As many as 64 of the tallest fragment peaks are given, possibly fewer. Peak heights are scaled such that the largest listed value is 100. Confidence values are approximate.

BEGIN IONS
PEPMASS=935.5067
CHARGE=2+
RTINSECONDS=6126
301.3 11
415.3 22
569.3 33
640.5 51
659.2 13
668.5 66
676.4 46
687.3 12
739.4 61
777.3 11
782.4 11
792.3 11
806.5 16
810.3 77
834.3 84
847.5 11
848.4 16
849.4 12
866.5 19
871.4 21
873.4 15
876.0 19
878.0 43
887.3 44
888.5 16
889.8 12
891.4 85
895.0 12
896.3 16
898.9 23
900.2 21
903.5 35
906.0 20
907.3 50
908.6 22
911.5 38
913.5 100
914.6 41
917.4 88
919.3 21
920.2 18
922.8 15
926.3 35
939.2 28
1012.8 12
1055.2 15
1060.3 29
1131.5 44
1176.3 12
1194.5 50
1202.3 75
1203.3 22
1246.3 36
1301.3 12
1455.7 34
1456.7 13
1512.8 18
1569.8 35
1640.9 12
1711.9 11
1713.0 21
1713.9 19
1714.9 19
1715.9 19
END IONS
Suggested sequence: [+229.1629]-AGGPGVAAEPGTPFSIGR - very strong
Chemical formula: C80[13C]4H133N22[15N]O25
Monoisotopic mass: 1868.9948 Da
Explained intensity: 43%
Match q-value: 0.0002
Species: Homo sapiens
Assigned peaks: 301.3 is b1, 415.3 is b3, 569.3 is b5, 659.2 is y6-NH3, 668.5 is b6, 676.4 is y6, 739.4 is b7, 777.3 is y7, 782.4 is a8, 792.3 is b8-H2O, 810.3 is b8, 834.3 is y8, 926.3 is precursor-H2O 2+, 939.2 is b9, 1060.3 is y10, 1131.5 is y11, 1194.5 is b12, 1202.3 is y12, 1203.3 is y12 iso1, 1455.7 is y15, 1456.7 is y15 iso1, 1512.8 is y16, 1569.8 is y17

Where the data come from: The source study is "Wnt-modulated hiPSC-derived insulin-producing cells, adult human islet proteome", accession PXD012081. Species of origin: Homo sapiens. Conditions of this sample: run type: fraction series; material: hiPSC-derived pancreatic endocrine cells and adult pancreatic islets (mixed in TMT pool); extract: basic pH reversed-phase peptide fraction. Enzymatic digestion was performed using trypsin. MS instrument: Orbitrap Fusion | fragmentation: CID. MS2 resolution: low (0.5 m/z tolerance).